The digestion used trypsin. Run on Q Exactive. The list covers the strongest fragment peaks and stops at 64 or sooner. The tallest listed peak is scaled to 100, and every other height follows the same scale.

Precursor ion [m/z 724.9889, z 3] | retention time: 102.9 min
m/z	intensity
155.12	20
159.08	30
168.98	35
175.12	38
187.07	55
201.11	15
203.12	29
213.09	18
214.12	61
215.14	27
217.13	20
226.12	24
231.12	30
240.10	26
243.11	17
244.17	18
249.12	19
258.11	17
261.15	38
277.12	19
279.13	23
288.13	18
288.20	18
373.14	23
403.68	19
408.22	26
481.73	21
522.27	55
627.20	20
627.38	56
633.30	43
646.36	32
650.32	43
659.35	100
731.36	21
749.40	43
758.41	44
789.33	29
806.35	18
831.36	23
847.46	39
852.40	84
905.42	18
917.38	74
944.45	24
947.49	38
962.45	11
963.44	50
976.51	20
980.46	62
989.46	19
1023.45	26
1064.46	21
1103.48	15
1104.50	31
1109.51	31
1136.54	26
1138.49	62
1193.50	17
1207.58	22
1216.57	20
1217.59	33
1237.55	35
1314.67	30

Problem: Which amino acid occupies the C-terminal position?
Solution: K (lysine).

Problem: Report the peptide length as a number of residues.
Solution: 18 residues.

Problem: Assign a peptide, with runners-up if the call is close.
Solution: ADETKDEQFEQCVQNFNK [99%]

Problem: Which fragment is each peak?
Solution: 852.40 is y(7), 917.38 is b(8), 980.46 is y(8), 522.27 is y(4), 187.07 is b(2), 963.44 is y(8)-17, 633.30 is y(5)-17, 749.40 is y(6), 650.32 is y(5), 261.15 is y(2), 1109.51 is y(9), 159.08 is a(2), 789.33 is b(7), 408.22 is y(3), 373.14 is internal-DEQ, 1064.46 is b(9), 806.35 is y(13)-17^2+, 1193.50 is b(10)